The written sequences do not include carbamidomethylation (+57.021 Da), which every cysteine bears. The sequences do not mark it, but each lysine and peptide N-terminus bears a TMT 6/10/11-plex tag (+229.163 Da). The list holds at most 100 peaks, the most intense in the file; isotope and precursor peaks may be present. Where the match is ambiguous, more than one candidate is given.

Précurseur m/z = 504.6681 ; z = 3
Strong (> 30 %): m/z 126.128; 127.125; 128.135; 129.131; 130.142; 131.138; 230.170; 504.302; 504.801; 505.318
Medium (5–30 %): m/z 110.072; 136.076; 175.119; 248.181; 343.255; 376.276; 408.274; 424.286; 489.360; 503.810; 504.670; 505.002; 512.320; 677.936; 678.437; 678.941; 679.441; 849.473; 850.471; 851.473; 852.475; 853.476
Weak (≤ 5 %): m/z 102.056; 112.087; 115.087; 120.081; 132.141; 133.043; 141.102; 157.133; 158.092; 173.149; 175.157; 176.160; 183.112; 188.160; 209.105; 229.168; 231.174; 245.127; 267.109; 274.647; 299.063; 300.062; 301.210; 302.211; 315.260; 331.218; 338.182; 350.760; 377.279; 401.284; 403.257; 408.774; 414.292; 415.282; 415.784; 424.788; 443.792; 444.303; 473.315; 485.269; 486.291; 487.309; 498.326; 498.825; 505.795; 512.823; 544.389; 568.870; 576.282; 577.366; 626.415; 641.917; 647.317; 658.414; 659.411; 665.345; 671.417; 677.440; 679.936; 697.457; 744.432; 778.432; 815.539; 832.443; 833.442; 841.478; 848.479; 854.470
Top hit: IKDAHLK
Confidence: high
Calculated mass: 1510.9804 Da | Precursor neutral mass: 1510.982 Da | Residues whose order the peaks leave open: none
Assignments:
* 376.276 = y_1
* 489.360 = y_2
* 626.415 = y_3
* 697.457 = y_4
* 343.255 = b_1
* 350.760 = b_2++
* 815.539 = b_3
* 408.274 = b_3++
* 443.792 = b_4++
* 512.320 = b_5++
* 679.441 = y_4-H2O
* 315.260 = a_1
* 504.670 = p+++
* 110.072 = imm. H
* 230.170 = intact tag
* 126.128 = reporter ion
* 127.125 = reporter ion
* 128.135 = reporter ion
* 129.131 = reporter ion
* 130.142 = reporter ion
* 131.138 = reporter ion
* 132.141 = reporter ion iso1
* 231.174 = intact tag iso1
* 377.279 = y_1 iso1
* 408.774 = b_3++ iso1
* 505.002 = p+++ iso1
* 512.823 = b_5++ iso1

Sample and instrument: Taxonomy: Felis catus. The sample: material: serum. The proteins were cleaved with trypsin. Source instrument: Q Exactive.